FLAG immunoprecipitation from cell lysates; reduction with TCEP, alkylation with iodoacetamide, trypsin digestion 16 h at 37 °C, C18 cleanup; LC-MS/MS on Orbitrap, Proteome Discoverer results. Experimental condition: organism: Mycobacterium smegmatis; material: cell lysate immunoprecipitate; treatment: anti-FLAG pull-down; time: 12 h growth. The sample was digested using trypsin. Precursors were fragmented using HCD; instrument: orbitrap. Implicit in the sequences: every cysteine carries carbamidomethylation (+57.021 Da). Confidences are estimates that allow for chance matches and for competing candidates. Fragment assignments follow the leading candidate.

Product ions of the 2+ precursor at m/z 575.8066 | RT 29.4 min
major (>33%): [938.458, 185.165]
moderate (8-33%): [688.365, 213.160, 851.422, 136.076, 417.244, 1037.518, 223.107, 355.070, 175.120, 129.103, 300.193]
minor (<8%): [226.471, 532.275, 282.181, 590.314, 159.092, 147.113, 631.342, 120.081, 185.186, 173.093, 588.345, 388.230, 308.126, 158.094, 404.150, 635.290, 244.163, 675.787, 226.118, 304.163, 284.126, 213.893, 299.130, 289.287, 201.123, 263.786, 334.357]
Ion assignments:
175.120,y1
304.163,y2
417.244,y3
532.275,y4
631.342,y5
688.365,y6
851.422,y7
938.458,y8
1037.518,y9
213.160,b2
300.193,b3
158.094,y1-NH3
282.181,b3-H2O
185.165,a2
308.126,int SYG
136.076,immonium Y
Potential peptides:
  IVSYGVDIER | 99%
PTMs: none; Elemental formula: C51H83N13O17; Calculated mass: 1149.6030 Da; Matched intensity: 75%; Neutral mass: 1149.599 Da; Order taken from the database: none